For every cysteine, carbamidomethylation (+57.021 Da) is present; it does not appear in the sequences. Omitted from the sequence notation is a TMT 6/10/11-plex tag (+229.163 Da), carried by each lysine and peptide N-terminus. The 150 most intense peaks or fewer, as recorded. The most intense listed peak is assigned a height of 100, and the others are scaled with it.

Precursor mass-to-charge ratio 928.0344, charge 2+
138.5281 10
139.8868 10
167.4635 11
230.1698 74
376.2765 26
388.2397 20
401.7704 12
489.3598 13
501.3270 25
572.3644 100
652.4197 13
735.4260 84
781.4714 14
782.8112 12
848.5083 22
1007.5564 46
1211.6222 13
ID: GTLAYLPEEYIK - high, 99%
Calculated monoisotopic mass: 1854.0544 Da; Mass error: -0.1 ppm; Intensity explained: 87%; Bond coverage: 9 of 11; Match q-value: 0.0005; Taxon: Homo sapiens; Observed mass: 1854.054 Da
Ions assigned:
230.1698  intact tag
376.2765  y1
388.2397  b2
489.3598  y2
501.3270  b3
572.3644  b4
652.4197  y3
735.4260  b5
781.4714  y4
848.5083  b6
1007.5564  y6

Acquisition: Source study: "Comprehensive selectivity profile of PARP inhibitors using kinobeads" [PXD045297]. Sample: Homo sapiens. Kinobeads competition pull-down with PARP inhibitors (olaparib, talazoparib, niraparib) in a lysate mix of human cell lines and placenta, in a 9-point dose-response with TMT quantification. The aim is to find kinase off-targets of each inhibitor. Conditions of this sample: material: lysate mix of HEK293, K-562, HepG2 cells and placenta; method: kinobeads pull-down, TMT labelled. Protein cleavage by trypsin.